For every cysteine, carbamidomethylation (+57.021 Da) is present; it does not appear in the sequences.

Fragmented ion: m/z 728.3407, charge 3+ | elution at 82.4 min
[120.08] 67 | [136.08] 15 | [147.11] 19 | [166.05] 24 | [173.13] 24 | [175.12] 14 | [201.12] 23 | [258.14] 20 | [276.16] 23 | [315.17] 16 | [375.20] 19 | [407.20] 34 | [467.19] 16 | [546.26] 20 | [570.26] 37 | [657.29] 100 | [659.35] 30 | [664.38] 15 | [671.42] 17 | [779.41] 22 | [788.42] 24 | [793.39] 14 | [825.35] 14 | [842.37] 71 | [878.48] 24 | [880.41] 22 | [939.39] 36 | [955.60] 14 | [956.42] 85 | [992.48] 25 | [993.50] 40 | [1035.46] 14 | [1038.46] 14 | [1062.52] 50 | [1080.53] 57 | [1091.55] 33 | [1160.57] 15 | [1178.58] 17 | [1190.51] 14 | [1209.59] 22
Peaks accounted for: 147.11 (y1 +K), 276.16 (y2 +E), 407.20 (y3 +M), 570.26 (y4 +Y), 657.29 (y5 +S), 842.37 (y7 +NA), 956.42 (y8 +N), 1190.51 (y10 +SF), 1035.46 (y18^2), 201.12 (b2 +LS), 315.17 (b3 +N), 664.38 (b6 +VLH), 779.41 (b7 +D), 878.48 (b8 +V), 993.50 (b9 +D), 1080.53 (b10 +S), 258.14 (y2-H2O), 825.35 (y7-NH3), 939.39 (y8-NH3), 1062.52 (b10-H2O), 1209.59 (b11-H2O), 173.13 (a2), 467.19 (int HDVD), 120.08 (imm. F), 136.08 (imm. Y)
Peptide: LSNVLHDVDSFNNASYMEK
Estimated probability: 0.99
Modifications: none
Elemental formula: C94H143N25O33S
Theoretical neutral mass: 2182.0001 Da
Matched intensity: 74%
Neutral mass: 2182.000 Da
Residues whose order the peaks leave open: V4-H6, N13-A14

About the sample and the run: Sample species: Saccharomyces cerevisiae. The sample: material: recombinant full-length Sgo1 with condensin holo-complex; treatment: BS3 crosslinking; extract: gel band, GluC then trypsin digest. Cleaved with trypsin. Mass spectrometer: Orbitrap Fusion Lumos.